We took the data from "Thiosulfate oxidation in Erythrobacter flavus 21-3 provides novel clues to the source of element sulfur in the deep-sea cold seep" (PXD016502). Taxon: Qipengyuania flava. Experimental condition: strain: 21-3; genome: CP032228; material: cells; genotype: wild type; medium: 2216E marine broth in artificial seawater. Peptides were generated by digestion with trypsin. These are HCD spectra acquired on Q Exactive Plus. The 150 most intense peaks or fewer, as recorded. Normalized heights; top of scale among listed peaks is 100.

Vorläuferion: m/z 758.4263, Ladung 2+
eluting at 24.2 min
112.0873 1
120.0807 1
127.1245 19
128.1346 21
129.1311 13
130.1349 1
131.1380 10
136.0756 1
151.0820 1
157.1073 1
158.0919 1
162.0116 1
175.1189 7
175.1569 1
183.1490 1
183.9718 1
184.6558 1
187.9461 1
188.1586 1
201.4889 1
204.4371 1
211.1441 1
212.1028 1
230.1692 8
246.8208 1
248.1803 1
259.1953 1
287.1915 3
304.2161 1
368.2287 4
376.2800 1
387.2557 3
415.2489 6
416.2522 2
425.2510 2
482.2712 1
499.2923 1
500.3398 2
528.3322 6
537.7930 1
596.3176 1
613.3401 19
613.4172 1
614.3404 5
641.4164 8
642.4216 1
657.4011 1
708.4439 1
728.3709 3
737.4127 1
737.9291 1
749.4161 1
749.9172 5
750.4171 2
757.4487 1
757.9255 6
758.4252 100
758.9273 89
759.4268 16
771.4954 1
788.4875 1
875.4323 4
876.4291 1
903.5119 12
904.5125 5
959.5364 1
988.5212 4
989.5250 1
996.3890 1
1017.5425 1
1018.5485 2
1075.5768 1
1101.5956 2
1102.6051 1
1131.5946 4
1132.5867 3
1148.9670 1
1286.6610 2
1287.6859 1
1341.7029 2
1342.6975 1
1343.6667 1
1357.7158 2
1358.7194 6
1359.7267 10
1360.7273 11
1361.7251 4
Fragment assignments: 112.0873 is immonium R-NH3, 120.0807 is immonium F, 127.1245 is reporter, 128.1346 is reporter, 129.1311 is reporter, 130.1349 is reporter, 131.1380 is reporter, 157.1073 is y1-H2O, 158.0919 is y1-NH3, 175.1189 is y1, 183.1490 is internal PL-CO, 211.1441 is internal PL, 212.1028 is internal GGP, 230.1692 is whole tag, 259.1953 is a1, 287.1915 is b1, 368.2287 is y3-NH3, 387.2557 is a2, 415.2489 is b2, 416.2522 is b2 isotope, 425.2510 is y4-NH3, 482.2712 is y5-NH3, 499.2923 is y5, 500.3398 is a3, 528.3322 is b3, 596.3176 is y6-NH3, 613.3401 is y6, 613.4172 is a4, 614.3404 is y6 isotope, 641.4164 is b4, 642.4216 is b4 isotope, 728.3709 is y7, 749.4161 is precursor-H2O^2+, 749.9172 is precursor-NH3^2+, 750.4171 is precursor-NH3^2+ isotope, 758.4252 is precursor^2+, 758.9273 is precursor^2+ isotope, 759.4268 is precursor^2+ 2nd isotope, 788.4875 is b5, 875.4323 is y8, 876.4291 is y8 isotope, 903.5119 is b6, 904.5125 is b6 isotope, 988.5212 is y9, 989.5250 is y9 isotope, 1017.5425 is b7, 1101.5956 is y10, 1102.6051 is y10 isotope, 1131.5946 is b9
Putative IDs:
  [TMT6plex]-GQLLFDNGGPLR [confident, 99%]
Modifications: a TMT 6/10/11-plex tag on the N-terminus; Explained intensity: 86%; Bond coverage: 9 of 11; Order not shown by the fragments: P10-L11